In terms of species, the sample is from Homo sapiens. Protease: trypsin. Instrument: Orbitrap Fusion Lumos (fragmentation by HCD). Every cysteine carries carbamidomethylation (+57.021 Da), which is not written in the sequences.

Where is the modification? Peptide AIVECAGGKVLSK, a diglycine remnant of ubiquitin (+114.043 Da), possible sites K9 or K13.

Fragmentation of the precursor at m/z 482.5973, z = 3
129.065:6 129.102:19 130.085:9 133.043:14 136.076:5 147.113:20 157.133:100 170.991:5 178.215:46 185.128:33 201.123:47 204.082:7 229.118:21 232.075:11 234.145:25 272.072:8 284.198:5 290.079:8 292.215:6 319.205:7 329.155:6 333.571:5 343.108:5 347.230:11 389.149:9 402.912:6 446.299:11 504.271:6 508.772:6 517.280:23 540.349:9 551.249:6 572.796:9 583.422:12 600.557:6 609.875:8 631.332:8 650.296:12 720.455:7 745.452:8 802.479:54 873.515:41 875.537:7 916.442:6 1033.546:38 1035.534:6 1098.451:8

When tested against y1 at 147.113, y2 at 234.145 and y3 at 347.230, the placement at K9 holds and the placement at K13 does not. Modification site K9, peptide AIVECAGGK[GG]VLSK.

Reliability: 0.99
Ions assigned:
129.065,internal AG
129.102,y1-H2O
130.085,y1-NH3
133.043,C(cam) immonium
147.113,y1
157.133,a2
185.128,b2
201.123,internal LS
204.082,internal CA-CO
229.118,internal VE
232.075,internal CA
234.145,y2
272.072,internal EC-H2O
284.198,b3
290.079,internal EC
347.230,y3
389.149,internal VEC
446.299,y4
517.280,y9²⁺
572.796,y10-H2O²⁺
631.332,y11²⁺
745.452,y6
802.479,y7
873.515,y8
1033.546,y9